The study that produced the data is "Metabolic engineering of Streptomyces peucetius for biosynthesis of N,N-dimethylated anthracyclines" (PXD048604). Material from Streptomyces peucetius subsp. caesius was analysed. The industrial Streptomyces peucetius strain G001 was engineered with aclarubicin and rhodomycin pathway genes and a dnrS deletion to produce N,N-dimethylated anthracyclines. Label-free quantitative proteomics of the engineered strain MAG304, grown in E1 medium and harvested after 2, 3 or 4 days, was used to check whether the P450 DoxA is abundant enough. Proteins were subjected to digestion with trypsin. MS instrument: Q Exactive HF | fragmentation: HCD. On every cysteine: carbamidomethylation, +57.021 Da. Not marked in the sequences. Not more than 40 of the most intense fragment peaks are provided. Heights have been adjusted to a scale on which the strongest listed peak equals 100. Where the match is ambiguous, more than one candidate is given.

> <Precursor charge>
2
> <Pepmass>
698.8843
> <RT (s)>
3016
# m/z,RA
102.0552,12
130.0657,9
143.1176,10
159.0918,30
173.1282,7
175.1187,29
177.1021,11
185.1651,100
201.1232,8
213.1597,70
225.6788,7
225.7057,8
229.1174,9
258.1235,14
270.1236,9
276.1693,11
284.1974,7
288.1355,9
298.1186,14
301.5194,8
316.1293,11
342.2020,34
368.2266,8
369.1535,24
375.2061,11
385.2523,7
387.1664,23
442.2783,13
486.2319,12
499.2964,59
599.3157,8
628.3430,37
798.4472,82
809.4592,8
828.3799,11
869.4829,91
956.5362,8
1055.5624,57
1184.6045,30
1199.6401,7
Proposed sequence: LVEWAVAEGGPIR
Probability: 0.99
Mods: none
Calculated monoisotopic mass: 1395.7510 Da
Error: +2.1 ppm
Share of listed intensity explained: 86%
Bonds covered: 9 of 12
Annotated peaks: a2 185.1651, y9 869.4829, y8 798.4472, b2 213.1597, y5 499.2964, y10 1055.5624, y6 628.3430, b3 342.2020, imm. W 159.0918, y11 1184.6045, y1 175.1187, int. EWA-H2O 369.1535, int. EWA 387.1664, int. EW-H2O 298.1186, int. WA 258.1235, y4 442.2783, int. VEWA 486.2319, imm. E 102.0552, int. EW 316.1293, int. EW-CO 288.1355, int. VE 229.1174, y3-NH3 368.2266, int. VE-CO 201.1232, b5 599.3157, y3 385.2523